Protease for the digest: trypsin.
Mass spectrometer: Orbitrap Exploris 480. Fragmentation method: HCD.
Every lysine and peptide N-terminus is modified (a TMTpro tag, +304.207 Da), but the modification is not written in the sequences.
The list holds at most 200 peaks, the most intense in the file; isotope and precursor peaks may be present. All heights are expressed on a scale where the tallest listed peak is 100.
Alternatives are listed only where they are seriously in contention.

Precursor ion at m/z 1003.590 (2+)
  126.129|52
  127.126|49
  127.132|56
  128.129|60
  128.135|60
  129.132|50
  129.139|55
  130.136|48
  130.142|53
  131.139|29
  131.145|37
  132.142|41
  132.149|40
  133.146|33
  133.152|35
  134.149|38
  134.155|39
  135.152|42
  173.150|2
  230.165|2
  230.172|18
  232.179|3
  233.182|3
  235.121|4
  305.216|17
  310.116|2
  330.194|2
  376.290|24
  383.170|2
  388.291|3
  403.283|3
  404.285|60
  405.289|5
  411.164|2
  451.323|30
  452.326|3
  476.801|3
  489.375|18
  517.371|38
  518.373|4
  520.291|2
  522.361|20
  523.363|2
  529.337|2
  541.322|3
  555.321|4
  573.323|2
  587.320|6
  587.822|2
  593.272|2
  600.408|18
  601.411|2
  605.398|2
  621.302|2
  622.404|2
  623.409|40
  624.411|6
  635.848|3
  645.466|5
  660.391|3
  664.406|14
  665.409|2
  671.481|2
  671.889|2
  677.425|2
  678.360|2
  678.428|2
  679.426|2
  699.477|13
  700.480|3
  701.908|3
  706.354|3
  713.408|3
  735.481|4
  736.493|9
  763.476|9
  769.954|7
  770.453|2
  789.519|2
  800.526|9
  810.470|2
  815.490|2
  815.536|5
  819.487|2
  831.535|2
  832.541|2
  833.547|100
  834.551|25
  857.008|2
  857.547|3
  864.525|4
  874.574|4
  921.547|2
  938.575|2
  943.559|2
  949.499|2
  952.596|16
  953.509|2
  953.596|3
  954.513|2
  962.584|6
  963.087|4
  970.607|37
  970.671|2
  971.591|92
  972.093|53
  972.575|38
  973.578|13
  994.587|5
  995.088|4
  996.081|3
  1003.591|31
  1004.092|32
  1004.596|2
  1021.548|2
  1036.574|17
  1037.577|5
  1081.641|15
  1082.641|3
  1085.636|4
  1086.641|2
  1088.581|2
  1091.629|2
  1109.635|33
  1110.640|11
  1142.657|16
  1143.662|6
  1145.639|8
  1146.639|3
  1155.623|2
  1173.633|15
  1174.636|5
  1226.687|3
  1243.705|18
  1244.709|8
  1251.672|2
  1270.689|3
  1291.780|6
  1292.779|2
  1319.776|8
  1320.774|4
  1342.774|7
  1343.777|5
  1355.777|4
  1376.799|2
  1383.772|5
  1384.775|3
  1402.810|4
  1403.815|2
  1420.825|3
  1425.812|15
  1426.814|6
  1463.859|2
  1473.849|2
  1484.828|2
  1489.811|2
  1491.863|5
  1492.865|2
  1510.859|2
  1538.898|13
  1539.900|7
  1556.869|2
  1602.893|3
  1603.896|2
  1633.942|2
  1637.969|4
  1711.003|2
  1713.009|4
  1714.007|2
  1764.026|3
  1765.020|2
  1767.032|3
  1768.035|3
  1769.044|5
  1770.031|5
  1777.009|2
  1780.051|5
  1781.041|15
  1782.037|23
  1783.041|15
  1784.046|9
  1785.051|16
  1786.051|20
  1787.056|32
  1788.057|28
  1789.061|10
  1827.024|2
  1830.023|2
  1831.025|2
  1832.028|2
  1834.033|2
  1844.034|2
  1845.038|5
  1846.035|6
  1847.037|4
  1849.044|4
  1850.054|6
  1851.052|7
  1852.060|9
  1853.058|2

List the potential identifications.
VIM[+15.9949]VTGDHPITAK
Confidence: 99%
Could also be: none close

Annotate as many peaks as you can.
y5 at 833.547, precursor-CH4SO++ at 971.591, tag reporter at 128.135, tag reporter at 128.129, b1 at 404.285, tag reporter at 127.132, tag reporter at 129.139, precursor-CH4SO++ 13C at 972.093, tag reporter at 130.142, tag reporter at 126.129, tag reporter at 129.132, tag reporter at 127.126, tag reporter at 130.136, tag reporter at 135.152, tag reporter at 132.142, tag reporter at 132.149, y3 at 623.409, tag reporter at 134.155, b2 at 517.371, b7-CH4SO at 972.575, tag reporter at 134.149, y6 at 970.607, tag reporter at 131.145, tag reporter at 133.152, b8-CH4SO at 1109.635, tag reporter at 133.146, precursor++ 13C at 1004.092, precursor++ at 1003.591, y1 at 451.323, tag reporter at 131.139, y5 13C at 834.551, a1 at 376.290, y2 at 522.361, a2 at 489.375, y9 at 1243.705, b3-CH4SO at 600.408, tag ion at 305.216, b7 at 1036.574, y8 at 1142.657, y6-H2O at 952.596, y11-CH4SO at 1425.812, b8 at 1173.633, b3 at 664.406, y12-CH4SO at 1538.898, b7-CH4SO 13C at 973.578, b4-CH4SO at 699.477, b8-CH4SO 13C at 1110.640, b5-CH4SO at 800.526, y4 at 736.493, b4 at 763.476, a8 at 1145.639, b10-CH4SO at 1319.776, y9 13C at 1244.709, y12-CH4SO 13C at 1539.900, y10 at 1342.774, b8++ at 587.320, y8 13C at 1143.662, y3 13C at 624.411, y11-CH4SO 13C at 1426.814, b8 13C at 1174.636, b10 at 1383.772, precursor-H2O++ at 994.587, b12-CH4SO at 1491.863, y10 13C at 1343.777, y5-H2O at 815.536, b1 13C at 405.289, b7 13C at 1037.577, b5 at 864.525, y7 at 1085.636, a10 at 1355.777, b10-CH4SO 13C at 1320.774, b2 13C at 518.373, int. HP at 235.121, precursor-H2O++ 13C at 995.088, a4 at 735.481, y6-H2O 13C at 953.596, y6-H2O++ at 476.801, b4-CH4SO 13C at 700.480, y1 13C at 452.326, b11-CH4SO at 1420.825, b9 at 1270.689, b6-CH4SO at 857.547, y12 at 1602.893, y9-NH3 at 1226.687, b9++ at 635.848, b10 13C at 1384.775, a8 13C at 1146.639, b3 13C at 665.409, b12-CH4SO 13C at 1492.865, int. TGDH at 411.164, b11 at 1484.828, int. GDH at 310.116, y10++ at 671.889, b8-H2O at 1155.623, y11 at 1489.811, y12 13C at 1603.896, y7 13C at 1086.641, b8++ 13C at 587.822, b3-CH4SO 13C at 601.411, y2 13C at 523.363, y3-H2O at 605.398, b6 at 921.547, precursor++ 13C2 at 1004.596

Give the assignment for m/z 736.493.
The ion y4 gives the peak at m/z 736.493; it corresponds to the last 4 residues (ITAK), charge 1+.

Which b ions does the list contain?
b1, b2, b3, b4, b5, b6, b7, b8, b9, b10 and b11.